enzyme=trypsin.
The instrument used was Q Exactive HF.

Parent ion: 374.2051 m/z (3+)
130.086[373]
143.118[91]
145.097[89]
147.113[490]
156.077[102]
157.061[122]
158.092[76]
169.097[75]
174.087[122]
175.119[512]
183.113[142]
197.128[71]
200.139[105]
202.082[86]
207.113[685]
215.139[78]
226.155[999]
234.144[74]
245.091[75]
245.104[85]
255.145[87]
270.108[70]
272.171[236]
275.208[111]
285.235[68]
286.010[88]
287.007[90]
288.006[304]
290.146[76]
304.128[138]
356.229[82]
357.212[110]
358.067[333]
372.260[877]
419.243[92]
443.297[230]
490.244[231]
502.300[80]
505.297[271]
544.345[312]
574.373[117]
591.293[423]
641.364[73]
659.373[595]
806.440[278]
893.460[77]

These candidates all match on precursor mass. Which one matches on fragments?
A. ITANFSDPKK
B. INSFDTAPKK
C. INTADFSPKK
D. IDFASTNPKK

Answer: B (INSFDTAPKK). Totals of matched b and y ions: 4 for A, 7 for B, 4 for C and 3 for D.

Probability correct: 99%
What each peak is: y1 147.113, y2 275.208, y3 372.260, y4 443.297, y5 544.345, y6 659.373, y7 806.440, y1-NH3 130.086, y6-H2O 641.364, a2 200.139